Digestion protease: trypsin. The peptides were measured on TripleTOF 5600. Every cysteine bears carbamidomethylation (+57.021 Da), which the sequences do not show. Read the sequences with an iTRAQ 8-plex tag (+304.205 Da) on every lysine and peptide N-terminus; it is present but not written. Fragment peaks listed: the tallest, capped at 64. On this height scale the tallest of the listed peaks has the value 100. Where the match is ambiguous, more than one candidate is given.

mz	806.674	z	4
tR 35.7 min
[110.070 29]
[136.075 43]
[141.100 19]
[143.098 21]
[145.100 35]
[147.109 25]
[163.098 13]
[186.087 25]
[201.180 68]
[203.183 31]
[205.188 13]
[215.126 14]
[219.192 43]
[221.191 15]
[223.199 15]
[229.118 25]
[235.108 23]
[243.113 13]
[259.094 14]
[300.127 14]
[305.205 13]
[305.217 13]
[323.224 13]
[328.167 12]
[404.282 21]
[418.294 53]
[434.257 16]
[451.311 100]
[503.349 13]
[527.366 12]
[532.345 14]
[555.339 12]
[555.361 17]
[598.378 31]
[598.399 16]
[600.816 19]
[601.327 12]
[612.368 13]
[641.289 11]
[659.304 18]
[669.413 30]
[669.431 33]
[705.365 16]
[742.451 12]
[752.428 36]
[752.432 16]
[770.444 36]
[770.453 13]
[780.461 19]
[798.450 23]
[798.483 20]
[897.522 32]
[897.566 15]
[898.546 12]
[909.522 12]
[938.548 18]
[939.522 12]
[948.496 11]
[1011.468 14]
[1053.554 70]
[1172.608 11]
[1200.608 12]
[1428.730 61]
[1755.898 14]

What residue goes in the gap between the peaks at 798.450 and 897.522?
Here the gap is 99.072, a match for valine (V) with its residue mass of 99.068.

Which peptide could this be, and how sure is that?
LHGGTPAN(deam)FLDVGGNASEGQVVEAFK
Posterior probability: 0.90

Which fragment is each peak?
110.070 -> H immonium; 186.087 -> NA internal; 229.118 -> LD internal; 300.127 -> GGNA internal; 418.294 -> b1; 434.257 -> b6^2+; 451.311 -> y1; 527.366 -> a2; 555.361 -> b2; 598.378 -> y2; 600.816 -> b9^2+; 612.368 -> b3; 669.431 -> y3; 742.451 -> a5; 752.432 -> b5-H2O; 770.444 -> b5; 780.461 -> y4-H2O; 798.450 -> y4; 897.522 -> y5; 938.548 -> b7; 948.496 -> b17-H2O^2+; 1053.554 -> b8; 1200.608 -> b9; 1428.730 -> b11; 1755.898 -> b15

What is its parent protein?
Succinate--CoA ligase [ADP-forming] subunit beta, mitochondrial (Ahy_A02g009260, A0A445EGP6), residues 313 to 338; number of other genes with the same peptide: 1.

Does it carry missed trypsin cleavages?
Count: 0.